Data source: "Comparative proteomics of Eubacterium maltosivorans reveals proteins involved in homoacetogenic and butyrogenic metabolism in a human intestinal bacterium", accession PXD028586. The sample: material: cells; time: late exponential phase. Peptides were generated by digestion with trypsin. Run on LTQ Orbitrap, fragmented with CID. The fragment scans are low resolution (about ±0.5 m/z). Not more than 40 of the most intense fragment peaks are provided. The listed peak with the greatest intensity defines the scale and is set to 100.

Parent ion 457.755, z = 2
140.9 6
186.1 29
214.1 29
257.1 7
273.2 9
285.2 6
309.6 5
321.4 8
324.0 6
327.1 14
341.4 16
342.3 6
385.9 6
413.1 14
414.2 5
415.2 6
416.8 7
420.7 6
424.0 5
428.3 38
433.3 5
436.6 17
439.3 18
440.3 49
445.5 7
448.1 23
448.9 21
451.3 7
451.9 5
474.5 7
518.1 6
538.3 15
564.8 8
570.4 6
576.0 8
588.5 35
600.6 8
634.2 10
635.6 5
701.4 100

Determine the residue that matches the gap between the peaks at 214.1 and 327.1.
gap=113.0; residue=leucine or isoleucine (L/I); residue mass=113.1

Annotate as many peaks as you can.
mz,ion
186.1,a2
214.1,b2
257.1,y2-NH3
327.1,b3
474.5,y4
588.5,y5
701.4,y6

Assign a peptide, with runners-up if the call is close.
NVINEAVR
Reliability: 98%

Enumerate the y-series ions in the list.
y4, y5 and y6.

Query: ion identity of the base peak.
m/z 701.4 = y6; the last 6 residues (INEAVR), charge 1+.

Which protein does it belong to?
Phosphomannomutase/phosphoglucomutase (CPZ25_015440, A0A4P9CDA5), residues 327 to 334.

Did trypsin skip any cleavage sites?
No missed cleavages.